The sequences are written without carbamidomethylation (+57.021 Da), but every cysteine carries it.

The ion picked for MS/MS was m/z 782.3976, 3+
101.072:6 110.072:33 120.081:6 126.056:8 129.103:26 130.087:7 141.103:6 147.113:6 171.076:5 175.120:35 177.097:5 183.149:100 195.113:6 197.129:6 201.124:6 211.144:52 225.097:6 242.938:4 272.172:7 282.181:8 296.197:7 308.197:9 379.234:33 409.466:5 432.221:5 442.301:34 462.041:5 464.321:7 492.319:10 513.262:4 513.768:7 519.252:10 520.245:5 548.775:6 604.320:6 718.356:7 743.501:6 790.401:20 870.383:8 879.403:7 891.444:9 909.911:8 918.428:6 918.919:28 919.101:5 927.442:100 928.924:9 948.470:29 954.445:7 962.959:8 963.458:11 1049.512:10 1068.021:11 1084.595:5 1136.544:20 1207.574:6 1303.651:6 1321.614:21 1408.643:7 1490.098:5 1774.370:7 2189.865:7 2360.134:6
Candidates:
  LPPIAPPNHSNASTGTGTLSAGER [99%]
Modifications: none; Formula: C99H161N31O35; Cleavages seen: 15 of 23; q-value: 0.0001; Protein match: Uncharacterized protein (NCU05219, V5IP34)
Peak annotations:
101.072 6 ?
110.072 33 imm. H
120.081 6 ?
126.056 8 ?
129.103 26 ?
130.087 7 ?
141.103 6 ?
147.113 6 ?
171.076 5 ?
175.120 35 y1
177.097 5 ?
183.149 100 a2
195.113 6 int(PP)
197.129 6 ?
201.124 6 int(LS)
211.144 52 b2
225.097 6 int(HS)
242.938 4 ?
272.172 7 ?
282.181 8 int(PIA)
296.197 7 ?
308.197 9 b3
379.234 33 int(PPIA)
409.466 5 ?
432.221 5 y4
442.301 34 ?
462.041 5 ?
464.321 7 a5
492.319 10 b5
513.262 4 ?
513.768 7 ?
519.252 10 y5
520.245 5 ?
548.775 6 ?
604.320 6 ?
718.356 7 ?
743.501 6 ?
790.401 20 y8
870.383 8 ?
879.403 7 ?
891.444 9 y9
909.911 8 ?
918.428 6 y19-H2O 2+
918.919 28 y19-NH3 2+
919.101 5 ?
927.442 100 y19 2+
928.924 9 ?
948.470 29 y10
954.445 7 y20-NH3 2+
962.959 8 y20 2+
963.458 11 y20 2+ M+1
1049.512 10 y11
1068.021 11 y22 2+
1084.595 5 ?
1136.544 20 y12
1207.574 6 y13
1303.651 6 ?
1321.614 21 y14
1408.643 7 y15
1490.098 5 ?
1774.370 7 ?
2189.865 7 ?
2360.134 6 ?

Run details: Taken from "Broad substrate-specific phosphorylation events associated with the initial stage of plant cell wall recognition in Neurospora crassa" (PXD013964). Species sampled: Neurospora crassa. The enzyme used for digestion was trypsin. Measurements were performed with Q Exactive as the instrument.